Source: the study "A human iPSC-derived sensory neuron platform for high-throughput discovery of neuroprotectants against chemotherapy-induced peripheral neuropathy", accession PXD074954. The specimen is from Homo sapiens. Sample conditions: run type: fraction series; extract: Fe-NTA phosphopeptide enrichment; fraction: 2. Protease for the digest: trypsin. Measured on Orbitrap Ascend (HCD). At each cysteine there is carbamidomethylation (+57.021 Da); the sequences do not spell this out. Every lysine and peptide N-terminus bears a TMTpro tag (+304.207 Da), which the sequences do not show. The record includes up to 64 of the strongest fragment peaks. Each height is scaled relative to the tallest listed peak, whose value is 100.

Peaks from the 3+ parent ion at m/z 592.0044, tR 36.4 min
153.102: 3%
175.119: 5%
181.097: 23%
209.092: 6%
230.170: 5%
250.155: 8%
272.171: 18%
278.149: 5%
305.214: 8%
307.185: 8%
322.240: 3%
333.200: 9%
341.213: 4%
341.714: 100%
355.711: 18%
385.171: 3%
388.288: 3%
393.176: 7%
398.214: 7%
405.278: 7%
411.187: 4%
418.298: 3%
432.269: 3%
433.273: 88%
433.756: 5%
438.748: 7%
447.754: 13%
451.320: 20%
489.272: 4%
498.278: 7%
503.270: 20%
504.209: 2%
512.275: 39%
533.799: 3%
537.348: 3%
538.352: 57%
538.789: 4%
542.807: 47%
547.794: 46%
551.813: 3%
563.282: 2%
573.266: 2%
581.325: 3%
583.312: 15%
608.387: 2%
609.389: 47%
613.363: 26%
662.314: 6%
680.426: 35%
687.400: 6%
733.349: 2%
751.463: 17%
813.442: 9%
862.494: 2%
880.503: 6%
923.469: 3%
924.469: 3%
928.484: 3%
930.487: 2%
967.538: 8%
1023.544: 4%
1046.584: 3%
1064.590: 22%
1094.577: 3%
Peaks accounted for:
153.102: int. PT(-18.01)-28
181.097: int. PT(-18.01)
278.149: int. PT(-18.01)P
305.214: whole tag
385.171: int. PSEA
405.278: a1
411.187: int. PPSE
433.273: b1
451.320: y1
538.352: y2
581.325: y9(2+)
609.389: y3
613.363: b3
680.426: y4
751.463: y5
862.494: y6-18
880.503: y6
967.538: y7
1023.544: b7
1046.584: y8-18
1064.590: y8
1094.577: b8
Best hit: QPT(-18.01)PPSEAAASK
Match confidence: 0.90
Modified residues: dehydration on T3
Matched intensity: 46%
From protein: Kinectin (KTN1, Q86UP2)
Residues: 151-162
Organism: Homo sapiens
Observed mass: 1772.991 Da
Order not shown by the fragments: P2-T3